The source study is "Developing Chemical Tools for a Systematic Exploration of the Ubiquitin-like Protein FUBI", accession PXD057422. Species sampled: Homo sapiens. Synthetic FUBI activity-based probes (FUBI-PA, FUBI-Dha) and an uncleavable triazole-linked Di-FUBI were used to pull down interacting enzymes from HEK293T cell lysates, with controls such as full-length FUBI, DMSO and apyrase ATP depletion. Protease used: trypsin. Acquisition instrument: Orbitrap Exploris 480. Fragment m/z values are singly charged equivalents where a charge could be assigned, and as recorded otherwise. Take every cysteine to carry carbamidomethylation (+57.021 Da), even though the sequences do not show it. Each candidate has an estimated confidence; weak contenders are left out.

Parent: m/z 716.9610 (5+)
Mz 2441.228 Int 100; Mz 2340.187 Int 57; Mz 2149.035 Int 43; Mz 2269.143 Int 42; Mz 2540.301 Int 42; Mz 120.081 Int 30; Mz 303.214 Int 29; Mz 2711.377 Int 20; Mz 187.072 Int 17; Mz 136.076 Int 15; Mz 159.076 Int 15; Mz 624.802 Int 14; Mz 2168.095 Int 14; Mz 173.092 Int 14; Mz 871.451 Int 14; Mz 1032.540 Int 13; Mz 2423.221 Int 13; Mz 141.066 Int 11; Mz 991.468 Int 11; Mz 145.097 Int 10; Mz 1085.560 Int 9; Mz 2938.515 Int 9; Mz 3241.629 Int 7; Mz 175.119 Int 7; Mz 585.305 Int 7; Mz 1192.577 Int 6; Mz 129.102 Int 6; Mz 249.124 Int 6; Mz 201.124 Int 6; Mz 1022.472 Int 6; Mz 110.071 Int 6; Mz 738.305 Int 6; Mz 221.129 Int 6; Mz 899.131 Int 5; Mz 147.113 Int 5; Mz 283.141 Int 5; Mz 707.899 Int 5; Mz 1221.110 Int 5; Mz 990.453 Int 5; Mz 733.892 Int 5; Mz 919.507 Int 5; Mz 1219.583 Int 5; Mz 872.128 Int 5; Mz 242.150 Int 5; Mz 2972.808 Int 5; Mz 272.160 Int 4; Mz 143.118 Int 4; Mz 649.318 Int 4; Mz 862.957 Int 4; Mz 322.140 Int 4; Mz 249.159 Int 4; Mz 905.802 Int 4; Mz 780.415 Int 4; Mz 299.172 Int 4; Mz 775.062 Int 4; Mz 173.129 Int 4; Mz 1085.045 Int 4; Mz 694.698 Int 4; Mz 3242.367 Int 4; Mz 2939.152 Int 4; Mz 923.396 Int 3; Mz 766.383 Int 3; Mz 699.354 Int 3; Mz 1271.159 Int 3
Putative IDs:
1) GEFTGTYITAVTATSN[Deamidated]EIKESPLHGTQNTIN[Deamidated]KR | toss-up, 60%
2) GEFTGTYITAVTATSN[Deamidated]EIKESPLHGTQ[Deamidated]NTINKR | long shot, 10%
3) GEFTGTYITAVTATSN[Deamidated]EIKESPLHGTQN[Deamidated]TINKR | long shot, 10%
The site of the modification is ambiguous.
Observed mass: 3579.769 Da
What each peak is for the leading candidate: {"175.119": "y1", "303.214": "y2", "1032.540": "y9", "585.305": "y10++", "733.892": "y13++", "2168.095": "y19", "2269.143": "y20", "2340.187": "y21", "2441.228": "y22", "1221.110": "y22++", "2540.301": "y23", "187.072": "b2", "2423.221": "y22-H2O", "738.305": "b7-H2O", "159.076": "a2", "145.097": "internal TA-CO", "173.092": "internal TA", "173.129": "internal VT-CO", "201.124": "internal VT", "221.129": "internal FT-CO", "249.124": "internal FT", "272.160": "internal TAV", "322.140": "internal GTY", "110.071": "H immonium", "120.081": "F immonium", "136.076": "Y immonium"}